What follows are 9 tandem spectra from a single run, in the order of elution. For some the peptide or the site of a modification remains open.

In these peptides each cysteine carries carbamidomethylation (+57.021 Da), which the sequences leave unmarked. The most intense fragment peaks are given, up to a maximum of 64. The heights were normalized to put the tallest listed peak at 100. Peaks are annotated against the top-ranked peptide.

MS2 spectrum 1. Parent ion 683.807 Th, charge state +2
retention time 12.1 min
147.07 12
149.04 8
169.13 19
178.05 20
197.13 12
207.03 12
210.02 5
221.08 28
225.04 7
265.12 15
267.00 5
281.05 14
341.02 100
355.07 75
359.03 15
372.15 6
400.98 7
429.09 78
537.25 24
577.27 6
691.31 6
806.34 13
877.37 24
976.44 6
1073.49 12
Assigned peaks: a2 (265.12) | b3-18 (372.15) | y11(2+) (537.25) | y6 (577.27) | y7 (691.31) | y8 (806.34) | y9 (877.37) | y10 (976.44) | y11 (1073.49)
Match: EYPVADNGSNSGR with an M+1 precursor
P(correct): 99%

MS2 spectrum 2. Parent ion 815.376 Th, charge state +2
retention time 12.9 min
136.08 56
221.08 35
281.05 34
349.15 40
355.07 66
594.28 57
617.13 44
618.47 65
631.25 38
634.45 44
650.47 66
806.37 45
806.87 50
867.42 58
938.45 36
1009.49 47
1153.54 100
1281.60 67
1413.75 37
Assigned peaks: Y immonium (136.08) | b3 (349.15) | y6 (594.28) | p-18(2+) (806.37) | p-18(2+) 13C (806.87) | y9 (867.42) | y10 (938.45) | y11 (1009.49) | y13 (1153.54) | y15 (1281.60)
Match: YGQGAGSAASSVSSASSR
P(correct): 90%

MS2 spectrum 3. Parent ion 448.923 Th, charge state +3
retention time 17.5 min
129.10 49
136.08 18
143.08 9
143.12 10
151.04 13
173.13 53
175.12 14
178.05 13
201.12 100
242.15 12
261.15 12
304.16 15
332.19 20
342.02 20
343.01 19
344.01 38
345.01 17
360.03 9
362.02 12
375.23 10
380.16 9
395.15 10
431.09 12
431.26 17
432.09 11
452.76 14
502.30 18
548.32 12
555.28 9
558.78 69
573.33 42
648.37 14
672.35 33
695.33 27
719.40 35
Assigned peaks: y1-18 (129.10) | a2 (173.13) | b2 (201.12) | internal-VAA (242.15) | y2 (261.15) | y3 (332.19) | y4 (431.26) | y5 (502.30) | b5-18 (555.28) | y6 (573.33) | b6 (672.35)
Match: VTKEDVVAAVANK with an M+1 precursor
P(correct): 99%

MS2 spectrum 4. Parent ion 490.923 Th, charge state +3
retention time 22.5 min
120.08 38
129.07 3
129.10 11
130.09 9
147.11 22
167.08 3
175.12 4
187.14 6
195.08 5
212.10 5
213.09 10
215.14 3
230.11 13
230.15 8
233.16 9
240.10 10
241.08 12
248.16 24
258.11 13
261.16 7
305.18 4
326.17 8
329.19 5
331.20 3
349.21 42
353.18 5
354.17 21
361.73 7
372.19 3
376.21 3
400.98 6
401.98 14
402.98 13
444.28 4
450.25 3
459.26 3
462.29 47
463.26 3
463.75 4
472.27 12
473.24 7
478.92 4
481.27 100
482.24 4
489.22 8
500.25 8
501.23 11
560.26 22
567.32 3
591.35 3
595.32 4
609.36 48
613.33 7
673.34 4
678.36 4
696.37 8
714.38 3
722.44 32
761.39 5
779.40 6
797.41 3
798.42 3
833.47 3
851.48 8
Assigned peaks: y1 (175.12) | y3 (329.19) | b5 (482.24) | y4 (489.22) | y5 (560.26) | a6 (567.32) | b6 (595.32) | y6 (673.34) | b7-18 (678.36) | b7 (696.37) | b8-18 (779.40) | b8 (797.41) | b8 13C (798.42)
Match: SSHGLLTTIACGPR with an M+1 precursor
P(correct): 90%

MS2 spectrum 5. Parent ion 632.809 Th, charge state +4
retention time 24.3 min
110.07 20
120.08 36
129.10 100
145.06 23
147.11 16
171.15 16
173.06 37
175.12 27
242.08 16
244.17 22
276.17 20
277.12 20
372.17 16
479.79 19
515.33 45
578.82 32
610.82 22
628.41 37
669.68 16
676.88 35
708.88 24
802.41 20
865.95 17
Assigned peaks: F immonium (120.08) | a2 (145.06) | b2 (173.06) | y1 (175.12) | b3-18 (242.08) | internal-FK (276.17) | internal-FE (277.12) | y9(2+) (479.79) | y5 (515.33) | y11-64(2+) (578.82) | y11(2+) (610.82) | y6 (628.41) | y18(3+) (669.68) | y13-64(2+) (676.88) | y13(2+) (708.88) | y16(2+) (865.95)
Match: DGSNFEFKGEPVM(+15.99)DSDKIGIAVR with an M+1 precursor
P(correct): 90%

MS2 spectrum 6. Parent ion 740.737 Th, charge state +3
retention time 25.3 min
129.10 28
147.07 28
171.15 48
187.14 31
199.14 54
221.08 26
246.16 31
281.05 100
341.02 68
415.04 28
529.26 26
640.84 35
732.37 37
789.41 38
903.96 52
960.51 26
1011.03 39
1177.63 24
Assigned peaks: y1-18 (129.10) | a2 (171.15) | b2 (199.14) | y14(2+) (789.41) | y16(2+) (903.96) | y17(2+) (960.51) | y18(2+) (1011.03) | y10 (1177.63)
Match: VVTITQATEVGSVYRPEELK with an M+1 precursor
P(correct): 30%
Other contenders: VVTITQATEVGTVYRPDELK with an M+1 precursor - 30%; VVTLTQATEVGTVYRPDELK with an M+1 precursor - 30%

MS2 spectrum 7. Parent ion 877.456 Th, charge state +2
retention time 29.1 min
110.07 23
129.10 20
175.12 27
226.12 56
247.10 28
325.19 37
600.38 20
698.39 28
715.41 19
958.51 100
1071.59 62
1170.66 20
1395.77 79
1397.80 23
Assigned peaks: y1 (175.12) | internal-QP (226.12) | internal-PQV (325.19) | y6 (600.38) | y13(2+) (698.39) | y7 (715.41) | y9 (958.51) | y10 (1071.59) | y11 (1170.66) | y13 (1395.77)
Match: GGDQPQVLGWDAVGVVR with an M+1 precursor
P(correct): 90%

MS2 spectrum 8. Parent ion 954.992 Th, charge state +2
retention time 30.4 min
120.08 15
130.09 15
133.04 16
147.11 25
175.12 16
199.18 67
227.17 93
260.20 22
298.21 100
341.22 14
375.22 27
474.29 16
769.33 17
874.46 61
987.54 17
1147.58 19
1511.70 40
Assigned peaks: F immonium (120.08) | y1-17 (130.09) | C(cam) immonium (133.04) | y1 (147.11) | a2 (199.18) | b2 (227.17) | y2 (260.20) | b3 (298.21) | internal-IAVG (341.22) | y3 (375.22) | y4 (474.29) | y8 (874.46) | y9 (987.54) | y10 (1147.58) | y13 (1511.70)
Match: LIAVGCFCIGTNQVDLK with an M+1 precursor
P(correct): 99%

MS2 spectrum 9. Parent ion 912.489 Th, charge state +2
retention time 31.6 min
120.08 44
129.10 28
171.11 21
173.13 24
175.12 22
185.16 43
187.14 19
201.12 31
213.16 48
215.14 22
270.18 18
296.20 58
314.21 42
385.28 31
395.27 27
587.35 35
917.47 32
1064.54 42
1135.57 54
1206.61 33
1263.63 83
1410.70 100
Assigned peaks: F immonium (120.08) | internal-VT-28 (173.13) | y1 (175.12) | a2 (185.16) | internal-VT (201.12) | b2 (213.16) | b3-18 (296.20) | b3 (314.21) | b4-18 (395.27) | y5 (587.35) | y8 (917.47) | y9 (1064.54) | y10 (1135.57) | y11 (1206.61) | y12 (1263.63) | y13 (1410.70)
Match: LVTVFGAAFNTDEVIAR with an M+1 precursor
P(correct): 99%

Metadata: Proteolysis was carried out with trypsin. Analysis was carried out on Orbitrap Astral.